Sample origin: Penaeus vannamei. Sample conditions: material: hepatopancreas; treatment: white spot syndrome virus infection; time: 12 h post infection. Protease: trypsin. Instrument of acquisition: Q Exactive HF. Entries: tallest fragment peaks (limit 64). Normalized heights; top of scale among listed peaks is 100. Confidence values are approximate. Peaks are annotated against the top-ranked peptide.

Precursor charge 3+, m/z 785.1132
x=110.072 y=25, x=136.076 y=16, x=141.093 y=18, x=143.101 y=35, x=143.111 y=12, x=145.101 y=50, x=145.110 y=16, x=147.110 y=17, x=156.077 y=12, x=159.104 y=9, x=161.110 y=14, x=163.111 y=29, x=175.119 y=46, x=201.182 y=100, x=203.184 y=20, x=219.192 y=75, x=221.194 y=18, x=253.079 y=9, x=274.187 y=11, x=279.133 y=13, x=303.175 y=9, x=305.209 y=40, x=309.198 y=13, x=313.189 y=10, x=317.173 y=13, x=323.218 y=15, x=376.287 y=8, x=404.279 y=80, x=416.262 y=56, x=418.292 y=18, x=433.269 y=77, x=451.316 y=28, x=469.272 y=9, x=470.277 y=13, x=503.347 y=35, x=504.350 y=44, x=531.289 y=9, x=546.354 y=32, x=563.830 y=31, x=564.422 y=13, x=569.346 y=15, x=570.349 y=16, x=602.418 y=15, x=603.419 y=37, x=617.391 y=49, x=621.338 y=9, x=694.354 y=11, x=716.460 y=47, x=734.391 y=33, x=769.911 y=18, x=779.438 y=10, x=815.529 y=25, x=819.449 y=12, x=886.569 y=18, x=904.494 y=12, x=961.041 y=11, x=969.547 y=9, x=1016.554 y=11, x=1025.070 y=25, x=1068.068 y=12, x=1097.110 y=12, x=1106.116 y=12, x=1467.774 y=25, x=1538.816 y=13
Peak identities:
- b1, 433.269
- y3, 416.262
- b3, 617.391
- b4, 716.460
- y1, 175.119
- y9^2+, 734.391
- b2, 546.354
- y6^2+, 563.830
- b5, 815.529
- y9, 1467.774
- y10^2+, 769.911
- b6, 886.569
- imm. Y, 136.076
- y10, 1538.816
- y13^2+, 904.494
- y11^2+, 819.449
- y14^2+, 961.041
- y5, 694.354
- p-NH3^3+, 779.438
- y7^2+, 621.338
- b12^2+, 969.547
- y4, 531.289
- y2, 303.175
Best match: [+304.2054]-QLAVVAPEDK[+304.2054]YDIQR
Confidence: 0.99
Modifications: an iTRAQ 8-plex tag on the N-terminus and an iTRAQ 8-plex tag on K10 | Calculated mass: 2352.3263 Da | Measured neutral mass: 2352.318 Da